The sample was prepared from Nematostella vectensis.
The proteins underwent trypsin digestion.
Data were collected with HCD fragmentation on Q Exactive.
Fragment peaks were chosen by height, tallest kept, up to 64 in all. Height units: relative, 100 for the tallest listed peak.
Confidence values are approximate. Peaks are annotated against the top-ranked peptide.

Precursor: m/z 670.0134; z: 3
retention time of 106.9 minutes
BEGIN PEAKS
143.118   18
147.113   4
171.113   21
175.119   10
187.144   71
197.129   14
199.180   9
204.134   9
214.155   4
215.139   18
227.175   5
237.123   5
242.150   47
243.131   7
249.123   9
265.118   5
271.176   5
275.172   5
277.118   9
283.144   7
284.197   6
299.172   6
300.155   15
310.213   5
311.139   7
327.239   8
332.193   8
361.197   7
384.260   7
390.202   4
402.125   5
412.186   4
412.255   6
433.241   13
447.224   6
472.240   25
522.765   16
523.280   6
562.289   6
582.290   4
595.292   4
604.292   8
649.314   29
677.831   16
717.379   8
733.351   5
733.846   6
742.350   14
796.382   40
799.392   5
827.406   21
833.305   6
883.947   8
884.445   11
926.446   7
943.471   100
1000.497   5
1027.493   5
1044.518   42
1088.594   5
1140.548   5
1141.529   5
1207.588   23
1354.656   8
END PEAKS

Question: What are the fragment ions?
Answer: y1 +R at 175.12, y2 +W at 361.20, y5 +NNK at 717.38, y7 +PE at 943.47, y7²⁺ at 472.24, y8 +T at 1044.52, y8²⁺ at 522.77, y9 +Y at 1207.59, y9²⁺ at 604.29, y10 +F at 1354.66, y10²⁺ at 677.83, y11²⁺ +E at 742.35, y13²⁺ +GL at 827.41, y14²⁺ +L at 883.95, b3 +AGL at 242.15, b5 +LG at 412.26, y7-NH3 at 926.45, y8-NH3 at 1027.49, y9-H2O²⁺ at 595.29, y11-H2O²⁺ at 733.35, a3 at 214.16, a5 at 384.26, int GL-CO at 143.12, int GL at 171.11, int LL-CO at 199.18, int LE-CO at 215.14, int LL at 227.18, int YT-CO at 237.12, int LE at 243.13, int EF-CO at 249.12, int YT at 265.12, int EF at 277.12, int FY-CO at 283.14, int GLL at 284.20, int GLE at 300.16, int FY at 311.14, int LEF at 390.20, int FYT at 412.19, int GLEF at 447.22, y11-H2O²⁺+i at 733.85, y14²⁺+i at 884.45

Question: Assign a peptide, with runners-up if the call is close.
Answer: AGLLGLEFYTPENNKWR 0.99

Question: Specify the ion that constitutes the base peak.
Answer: That's y7 at m/z 943.471, in other words the last 7 residues (PENNKWR), charge 1+.

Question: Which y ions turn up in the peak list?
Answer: y1, y2, y5, y7, y8, y9, y10, y11, y13 and y14.

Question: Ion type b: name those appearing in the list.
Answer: b3 and b5.